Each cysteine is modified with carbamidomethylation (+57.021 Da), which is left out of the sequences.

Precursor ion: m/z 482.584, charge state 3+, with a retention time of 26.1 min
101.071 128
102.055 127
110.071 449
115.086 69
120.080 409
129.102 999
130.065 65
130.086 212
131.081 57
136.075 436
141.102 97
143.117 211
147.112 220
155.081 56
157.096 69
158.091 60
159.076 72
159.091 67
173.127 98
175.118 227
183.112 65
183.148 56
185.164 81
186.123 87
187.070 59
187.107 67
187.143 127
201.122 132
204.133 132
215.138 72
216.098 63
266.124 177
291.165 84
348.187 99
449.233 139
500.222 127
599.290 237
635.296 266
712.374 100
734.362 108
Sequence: HQSFVLVGETGSGK
Reliability: high, 99%
Not ruled out: none
PTMs: none
Elemental formula: C63H100N18O21
Theoretical neutral mass: 1444.7310 Da
Explained intensity: 70%
Cleavages seen: 10 of 13
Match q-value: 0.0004
Taxon: Homo sapiens
Order not fixed by the main ion series: H1-Q2, S3-F4, G8-E9
Peak identities: [(101.071, "imm. Q"), (102.055, "imm. E"), (110.071, "imm. H"), (120.080, "imm. F"), (129.102, "y1-H2O"), (130.086, "y1-NH3"), (131.081, "int. TG-CO"), (147.112, "y1"), (157.096, "int. VG"), (159.076, "int. TG"), (186.123, "y2-H2O"), (187.070, "int. GE"), (187.107, "y2-NH3"), (204.133, "y2"), (216.098, "int. QS"), (266.124, "b2"), (291.165, "y3"), (348.187, "y4"), (449.233, "y5"), (500.222, "b4"), (599.290, "b5"), (635.296, "y7"), (712.374, "b6"), (734.362, "y8")]

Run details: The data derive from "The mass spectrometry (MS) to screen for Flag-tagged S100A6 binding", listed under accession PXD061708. Sample from Homo sapiens. The study looks for proteins that bind S100A6, to find regulatory factors linked to S100A6 in Hutchinson-Gilford progeria syndrome (HGPS) senescence. Flag-tagged S100A6 was expressed in HEK-293T cells and immunoprecipitated with anti-Flag. The pull-down was compared with a Flag-only control by LC-MS/MS. HEK-293T lysates (NP-40 buffer) immunoprecipitated with anti-Flag and protein A/G magnetic beads; eluate run on 15% SDS-PAGE, Coomassie-stained band excised, in-gel digested, LC-MS/MS on Q Exactive. The sample was digested using trypsin. Setup: Q Exactive, HCD.